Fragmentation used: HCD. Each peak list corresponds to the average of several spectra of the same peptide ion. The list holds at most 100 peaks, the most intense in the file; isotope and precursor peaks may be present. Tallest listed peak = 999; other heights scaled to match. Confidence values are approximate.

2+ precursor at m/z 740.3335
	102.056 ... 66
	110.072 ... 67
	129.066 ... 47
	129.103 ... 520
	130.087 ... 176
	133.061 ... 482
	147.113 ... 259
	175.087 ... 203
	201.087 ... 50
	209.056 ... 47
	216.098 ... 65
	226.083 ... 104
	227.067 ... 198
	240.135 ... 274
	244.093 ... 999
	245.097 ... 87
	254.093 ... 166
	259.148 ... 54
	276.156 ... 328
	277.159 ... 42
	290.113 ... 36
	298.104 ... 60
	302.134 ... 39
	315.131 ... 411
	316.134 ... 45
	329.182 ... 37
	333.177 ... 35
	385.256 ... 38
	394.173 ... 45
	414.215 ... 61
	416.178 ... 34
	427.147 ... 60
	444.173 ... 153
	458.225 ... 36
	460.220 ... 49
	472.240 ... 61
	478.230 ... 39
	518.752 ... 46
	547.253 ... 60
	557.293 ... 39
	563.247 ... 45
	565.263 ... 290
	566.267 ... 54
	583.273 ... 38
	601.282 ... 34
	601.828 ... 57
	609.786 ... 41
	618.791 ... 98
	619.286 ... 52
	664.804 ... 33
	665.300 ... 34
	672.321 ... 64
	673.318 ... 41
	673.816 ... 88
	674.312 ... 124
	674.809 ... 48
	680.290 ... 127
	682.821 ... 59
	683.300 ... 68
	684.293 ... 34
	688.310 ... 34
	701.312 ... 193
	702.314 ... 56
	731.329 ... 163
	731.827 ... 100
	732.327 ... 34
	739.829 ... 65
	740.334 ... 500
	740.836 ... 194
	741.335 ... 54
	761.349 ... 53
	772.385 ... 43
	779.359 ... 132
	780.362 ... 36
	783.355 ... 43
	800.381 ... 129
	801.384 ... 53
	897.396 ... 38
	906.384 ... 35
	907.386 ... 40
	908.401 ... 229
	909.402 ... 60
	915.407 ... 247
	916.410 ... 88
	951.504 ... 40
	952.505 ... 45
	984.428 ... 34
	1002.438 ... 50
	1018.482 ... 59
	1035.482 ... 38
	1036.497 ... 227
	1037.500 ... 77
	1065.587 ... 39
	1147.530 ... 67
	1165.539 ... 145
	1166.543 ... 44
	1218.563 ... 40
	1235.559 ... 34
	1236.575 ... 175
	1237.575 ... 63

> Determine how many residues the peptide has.
12 residues in total.

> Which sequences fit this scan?
DQAEKEVDSW[Oxidation]EK, 99%

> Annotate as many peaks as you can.
- 244.093: b2
- 129.103: y1-H2O
- 740.334: parent^2
- 315.131: b3
- 276.156: y2
- 565.263: y4
- 147.113: y1
- 915.407: b8
- 908.401: y7
- 1036.497: y8
- 227.067: b2-NH3
- 740.836: parent^2 iso1
- 701.312: b6
- 130.087: y1-NH3
- 1236.575: y10
- 731.329: parent-H2O^2
- 444.173: b4
- 1165.539: y9
- 779.359: y6
- 800.381: b7
- 680.290: y5
- 674.312: y11-NH3^2
- 226.083: b2-H2O
- 731.827: parent-H2O^2 iso1
- 618.791: y10^2
- 673.816: y11-H2O^2
- 916.410: b8 iso1
- 245.097: b2 iso1
- 1037.500: y8 iso1
- 683.300: b6-H2O
- 1147.530: y9-H2O
- 102.056: immonium E
- 216.098: a2
- 1237.575: y10 iso1
- 472.240: int(KEVD)
- 547.253: y4-H2O
- 909.402: y7 iso1
- 427.147: b4-NH3
- 298.104: b3-NH3
- 1018.482: y8-H2O
- 682.821: y11^2
- 702.314: b6 iso1
- 741.335: parent^2 iso2
- 566.267: y4 iso1
- 761.349: y6-H2O
- 801.384: b7 iso1
- 619.286: y10^2 iso1
- 1002.438: b9
- 201.087: int(AE)
- 460.220: y3-H2O
- 674.809: y11-NH3^2 iso1
- 518.752: y8^2
- 316.134: b3 iso1
- 1166.543: y9 iso1
- 772.385: a7
- 783.355: b7-NH3
- 277.159: y2 iso1
- 609.786: y10-H2O^2
- 673.318: a6
- 1218.563: y10-H2O
- 478.230: y3
- 302.134: int(VDS)
- 897.396: b8-H2O
- 583.273: y9^2
- 329.182: int(AEK)
- 780.362: y6 iso1
- 290.113: int(SW[Oxidation])
- 458.225: int(AEKE)
- 732.327: parent-H2O^2 iso2
- 416.178: a4
- 984.428: b9-H2O
- 684.293: b6-H2O iso1

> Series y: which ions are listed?
y1, y2, y3, y4, y5, y6, y7, y8, y9, y10 and y11.

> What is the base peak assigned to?
That peak, m/z 244.093, is b2: the first 2 residues (DQ), charge 1+.